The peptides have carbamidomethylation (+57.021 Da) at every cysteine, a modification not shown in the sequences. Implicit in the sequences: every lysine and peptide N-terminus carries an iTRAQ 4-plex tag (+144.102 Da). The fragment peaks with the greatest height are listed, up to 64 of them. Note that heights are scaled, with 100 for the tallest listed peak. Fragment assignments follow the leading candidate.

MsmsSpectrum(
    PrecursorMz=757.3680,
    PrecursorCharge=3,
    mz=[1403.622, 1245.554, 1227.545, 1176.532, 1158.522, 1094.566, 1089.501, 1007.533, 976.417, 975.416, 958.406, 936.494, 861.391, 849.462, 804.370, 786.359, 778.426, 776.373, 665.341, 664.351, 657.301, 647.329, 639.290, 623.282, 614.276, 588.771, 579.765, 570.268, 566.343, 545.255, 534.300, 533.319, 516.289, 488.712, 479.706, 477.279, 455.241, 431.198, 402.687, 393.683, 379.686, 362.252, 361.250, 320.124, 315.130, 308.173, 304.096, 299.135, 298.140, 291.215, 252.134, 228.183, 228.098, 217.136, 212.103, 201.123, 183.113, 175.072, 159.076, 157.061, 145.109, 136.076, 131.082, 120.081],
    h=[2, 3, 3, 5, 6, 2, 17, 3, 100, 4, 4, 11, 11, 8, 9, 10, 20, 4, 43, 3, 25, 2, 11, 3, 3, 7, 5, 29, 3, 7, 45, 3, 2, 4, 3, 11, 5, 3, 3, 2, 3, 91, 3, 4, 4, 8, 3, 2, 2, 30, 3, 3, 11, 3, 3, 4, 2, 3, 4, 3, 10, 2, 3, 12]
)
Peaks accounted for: 976.417 = b7, 362.252 = y2, 534.300 = y4, 665.341 = y5, 291.215 = y1, 570.268 = b3, 657.301 = b4, 778.426 = y6, 1089.501 = b8, 120.081 = imm. F, 639.290 = b4-H2O, 936.494 = y8, 861.391 = b6, 477.279 = y3, 786.359 = b5-H2O, 145.109 = cleaved tag, 804.370 = b5, 308.173 = b1, 849.462 = y7, 1158.522 = b9-H2O, 1176.532 = b9, 455.241 = b2, 159.076 = internal SA, 320.124 = internal FGD, 776.373 = a5, 958.406 = b7-H2O, 201.123 = internal LS, 1245.554 = b10-H2O, 157.061 = internal SS-H2O, 131.082 = internal SA-CO, 1007.533 = y9, 304.096 = internal MGN(deam), 175.072 = internal SS, 183.113 = internal LS-H2O, 1403.622 = b12-H2O, 1094.566 = y10, 516.289 = y4-H2O, 136.076 = imm. Y
Putative peptide: YFDSFGDLSSASAIMGN(deam)AK
Confidence: 99%
Mods: deamidation on N17; Molecular formula: C95[13C]6H152N22[15N]2O33S; Theoretical neutral mass: 2269.0816 Da; Error: +0.2 ppm; Bonds covered: 18 of 18; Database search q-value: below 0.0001; Neutral mass: 2269.082 Da

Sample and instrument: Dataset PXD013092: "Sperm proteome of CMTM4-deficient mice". The biological source of the sample is Mus musculus. Conditions of this sample: material: sperm; itraq mix: Cmtm4 knockout and wild type. Enzyme: trypsin. The spectra were recorded on Q Exactive.